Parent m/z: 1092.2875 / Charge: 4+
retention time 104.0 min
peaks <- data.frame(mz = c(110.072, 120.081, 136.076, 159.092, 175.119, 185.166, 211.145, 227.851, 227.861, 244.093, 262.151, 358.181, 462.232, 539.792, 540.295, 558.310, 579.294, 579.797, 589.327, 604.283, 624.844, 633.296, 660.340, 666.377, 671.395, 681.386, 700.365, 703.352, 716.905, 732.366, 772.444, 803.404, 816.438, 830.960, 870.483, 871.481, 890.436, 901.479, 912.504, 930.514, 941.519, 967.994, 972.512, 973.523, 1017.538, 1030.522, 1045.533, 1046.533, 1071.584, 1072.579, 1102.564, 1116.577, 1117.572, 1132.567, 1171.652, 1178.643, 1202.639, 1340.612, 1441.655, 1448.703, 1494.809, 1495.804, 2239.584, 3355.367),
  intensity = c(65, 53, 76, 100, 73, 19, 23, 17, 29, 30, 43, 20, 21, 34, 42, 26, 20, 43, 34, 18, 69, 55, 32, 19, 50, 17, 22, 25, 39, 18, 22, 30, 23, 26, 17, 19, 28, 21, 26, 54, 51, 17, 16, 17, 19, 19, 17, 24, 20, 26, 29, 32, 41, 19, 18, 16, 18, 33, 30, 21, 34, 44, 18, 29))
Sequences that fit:
1. [TMT6plex]-DDSLPLAHVAIAVEGC[Carbamidomethyl]GWTDQDN[Deamidated]IPLM[Oxidation]VANTLVGAWDR (20%)
2. [TMT6plex]-DDSLPLAHVAIAVEGC[Carbamidomethyl]GWTDQ[Deamidated]DNIPLM[Oxidation]VANTLVGAWDR (15%)
3. anything else (65%)
The site of the modification is ambiguous.
Neutral mass: 4365.121 Da
Matched peaks (first sequence): 159.092 -> imm(W); 175.119 -> y1; 624.844 -> b10^2; 110.072 -> imm(H); 941.519 -> b7; 1495.804 -> y14-CH4SO iso1; 540.295 -> b8^2 iso1; 716.905 -> b12^2; 1494.809 -> y14-CH4SO; 539.792 -> b8^2; 589.327 -> b9^2; 660.340 -> b4; 1102.564 -> y10; 830.960 -> b14^2; 703.352 -> y6; 816.438 -> y7; 358.181 -> internal PLM[Oxidation]; 871.481 -> b6 iso1; 604.283 -> y5; 967.994 -> b17^2; 870.483 -> b6; 681.386 -> b11^2

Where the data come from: The sample comes from Drosophila melanogaster. Sample details: extract: iPOND streptavidin pull-down of EdU-labelled nascent chromatin; multiplexed conditions: EdU pulse and thymidine chase replicates. The protein sample was treated with trypsin for digestion. Dissociation method: HCD.